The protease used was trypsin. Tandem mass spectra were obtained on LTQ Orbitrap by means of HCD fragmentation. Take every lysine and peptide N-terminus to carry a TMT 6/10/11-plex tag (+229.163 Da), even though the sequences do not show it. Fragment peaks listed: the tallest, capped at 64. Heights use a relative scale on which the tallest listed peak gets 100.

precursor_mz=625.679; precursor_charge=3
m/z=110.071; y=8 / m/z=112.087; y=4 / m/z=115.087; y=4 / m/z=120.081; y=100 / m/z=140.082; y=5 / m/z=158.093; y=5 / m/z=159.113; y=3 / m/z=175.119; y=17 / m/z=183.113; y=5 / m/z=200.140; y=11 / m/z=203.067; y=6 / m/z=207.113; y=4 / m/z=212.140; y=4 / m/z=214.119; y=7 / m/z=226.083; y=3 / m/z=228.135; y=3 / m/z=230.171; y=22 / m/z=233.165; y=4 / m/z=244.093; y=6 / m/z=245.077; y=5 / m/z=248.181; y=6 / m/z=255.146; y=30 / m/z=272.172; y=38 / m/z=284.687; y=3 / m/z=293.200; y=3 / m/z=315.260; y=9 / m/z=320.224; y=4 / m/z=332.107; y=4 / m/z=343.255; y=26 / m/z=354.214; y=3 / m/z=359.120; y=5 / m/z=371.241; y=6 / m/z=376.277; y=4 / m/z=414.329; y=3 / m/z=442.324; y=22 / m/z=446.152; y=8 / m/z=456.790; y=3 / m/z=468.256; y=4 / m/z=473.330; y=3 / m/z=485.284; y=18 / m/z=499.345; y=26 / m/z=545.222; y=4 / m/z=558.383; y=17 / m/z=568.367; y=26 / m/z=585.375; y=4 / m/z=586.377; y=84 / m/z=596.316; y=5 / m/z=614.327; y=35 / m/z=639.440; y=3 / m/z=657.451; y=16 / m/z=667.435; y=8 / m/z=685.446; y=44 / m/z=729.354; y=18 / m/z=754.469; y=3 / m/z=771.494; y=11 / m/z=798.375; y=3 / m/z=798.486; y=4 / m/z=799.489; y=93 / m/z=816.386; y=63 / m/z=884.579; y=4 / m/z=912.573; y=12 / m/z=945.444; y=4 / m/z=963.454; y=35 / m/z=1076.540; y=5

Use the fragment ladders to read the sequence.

The neutral mass of the precursor (m/z 625.679, 3+) is 1874.015 Da.

y ladder, starting at 19.018 for water plus a proton, read from the C-terminus:
y1 175.119: +156.101 = R
y2 272.172: +97.053 = P
y3 371.241: +99.069 = V
y4 485.284: +114.043 = N
y5 614.327: +129.043 = E
y6 729.354: +115.027 = D
y7 816.386: +87.032 = S
y8 963.454: +147.068 = F
y9 1076.540: +113.086 = L/I
Intact peptide (MH+) less the final y ion: 798.48 = a gap (residues unknown)

The b series goes from the N-terminus, and its starting value is a proton (1.007):
b1 343.255: +342.248 = L/I with the terminal +229.16
b2 442.324: +99.069 = V
b3 499.345: +57.021 = G
b4 586.377: +87.032 = S
b5 685.446: +99.069 = V
b6 799.489: +114.043 = N
b7 912.573: +113.084 = L/I

The matched sequence, LVGSVNLFSDENVPR, has a theoretical mass of 1874.010 Da. These steps cannot tell L from I.

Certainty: very strong
Peak annotations: Imm-R-NH3 = 112.09; Imm-F = 120.08; y1-NH3 = 158.09; y1 = 175.12; int NL-CO = 200.14; int SD = 203.07; int VN = 214.12; int EN-H2O = 226.08; int NL = 228.14; whole tag = 230.17; int EN = 244.09; int DE = 245.08; y2-NH3 = 255.15; y2 = 272.17; a1 = 315.26; int SDE = 332.11; b1 = 343.26; y3-NH3 = 354.21; int DEN = 359.12; y3 = 371.24; a2 = 414.33; b2 = 442.32; int SDEN = 446.15; y4-NH3 = 468.26; y4 = 485.28; b3 = 499.35; a4 = 558.38; b4-H2O = 568.37; b4 = 586.38; y5-H2O = 596.32; y5 = 614.33; a5 = 657.45; b5-H2O = 667.44; b5 = 685.45; y6 = 729.35; a6 = 771.49; y7-H2O = 798.38; b6 = 799.49; y7 = 816.39; a7 = 884.58; b7 = 912.57; y8-H2O = 945.44; y8 = 963.45; y9 = 1076.54